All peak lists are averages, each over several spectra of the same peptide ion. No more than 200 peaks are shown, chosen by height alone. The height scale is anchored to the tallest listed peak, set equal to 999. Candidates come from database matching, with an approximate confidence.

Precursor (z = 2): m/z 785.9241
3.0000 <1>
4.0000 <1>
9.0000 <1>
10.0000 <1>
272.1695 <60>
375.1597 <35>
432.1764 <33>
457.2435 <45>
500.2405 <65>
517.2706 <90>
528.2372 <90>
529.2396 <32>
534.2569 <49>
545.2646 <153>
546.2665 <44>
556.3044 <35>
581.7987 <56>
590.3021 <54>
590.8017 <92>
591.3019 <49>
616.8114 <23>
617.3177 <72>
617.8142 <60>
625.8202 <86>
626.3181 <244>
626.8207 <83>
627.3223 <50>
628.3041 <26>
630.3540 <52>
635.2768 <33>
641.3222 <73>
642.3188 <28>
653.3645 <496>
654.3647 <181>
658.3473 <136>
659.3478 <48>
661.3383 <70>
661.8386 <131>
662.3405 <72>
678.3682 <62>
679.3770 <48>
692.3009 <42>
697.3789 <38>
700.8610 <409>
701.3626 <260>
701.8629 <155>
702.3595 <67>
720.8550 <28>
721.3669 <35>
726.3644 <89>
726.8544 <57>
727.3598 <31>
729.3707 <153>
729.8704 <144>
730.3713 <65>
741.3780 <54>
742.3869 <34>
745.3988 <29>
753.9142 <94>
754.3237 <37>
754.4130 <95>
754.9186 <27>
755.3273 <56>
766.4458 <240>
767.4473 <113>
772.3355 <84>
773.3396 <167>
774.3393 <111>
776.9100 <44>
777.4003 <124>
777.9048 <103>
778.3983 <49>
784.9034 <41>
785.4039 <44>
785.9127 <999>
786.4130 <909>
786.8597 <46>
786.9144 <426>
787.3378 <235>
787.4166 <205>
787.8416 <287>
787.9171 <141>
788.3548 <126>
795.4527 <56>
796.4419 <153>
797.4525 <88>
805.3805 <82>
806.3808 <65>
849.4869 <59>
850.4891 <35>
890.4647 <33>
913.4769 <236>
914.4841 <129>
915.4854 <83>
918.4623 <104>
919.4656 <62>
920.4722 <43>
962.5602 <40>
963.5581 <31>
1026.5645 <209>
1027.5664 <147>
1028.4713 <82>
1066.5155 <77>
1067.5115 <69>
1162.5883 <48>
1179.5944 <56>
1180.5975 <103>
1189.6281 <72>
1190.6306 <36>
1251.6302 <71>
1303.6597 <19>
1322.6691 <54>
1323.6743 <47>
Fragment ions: 272.1695 y_2; 457.2435 y_4; 653.3645 y_6; 766.4458 y_7; 913.4769 y_8; 1026.5645 y_9; 1189.6281 y_10; 1303.6597 y_11; 700.8610 y_12++; 729.3707 y_13++; 545.2646 b_5; 658.3473 b_6; 805.3805 b_7; 918.4623 b_8; 849.4869 y_8-CH4SO; 962.5602 y_9-CH4SO; 697.3789 y_13-CH4SO++; 720.8550 y_13-NH3++; 528.2372 b_5-NH3; 641.3222 b_6-NH3; 741.3780 b_7-CH4SO; 788.3548 b_7-NH3; 517.2706 a_5; 630.3540 a_6; 890.4647 a_8; 753.9142 precursor-CH4SO++; 776.9100 precursor-H2O++; 777.4003 precursor-NH3++; 785.9127 precursor++; 375.1597 PNY internal; 432.1764 GPNY internal; 635.2768 PNYLM[Oxidation] internal; 529.2396 b_5-NH3 isotope; 546.2665 b_5 isotope; 642.3188 b_6-NH3 isotope; 654.3647 y_6 isotope; 659.3478 b_6 isotope; 701.3626 y_12++ isotope; 701.8629 y_12++ 2nd isotope; 702.3595 y_12++ 3rd isotope; 721.3669 y_13-NH3++ isotope; 729.8704 y_13++ isotope; 730.3713 y_13++ 2nd isotope; 742.3869 b_7-CH4SO isotope; 754.4130 precursor-CH4SO++ isotope; 754.9186 precursor-CH4SO++ 2nd isotope; 767.4473 y_7 isotope; 777.9048 precursor-NH3++ isotope; 778.3983 precursor-NH3++ 2nd isotope; 786.4130 precursor++ isotope; 786.9144 precursor++ 2nd isotope; 787.4166 precursor++ 3rd isotope; 806.3808 b_7 isotope; 850.4891 y_8-CH4SO isotope; 914.4841 y_8 isotope; 915.4854 y_8 2nd isotope; 919.4656 b_8 isotope; 920.4722 b_8 2nd isotope; 963.5581 y_9-CH4SO isotope; 1027.5664 y_9 isotope; 1190.6306 y_10 isotope
Leading candidate: LGPNYLM[Oxidation]LPVNAPR [99%]
Molecular formula: C71H115N19O19S; Intensity explained: 68%; Protein: Catalase isozyme 3 (CAT3, P18123); Organism: Zea mays

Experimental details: Taxonomy: Zea mays. Fragmentation type: CID.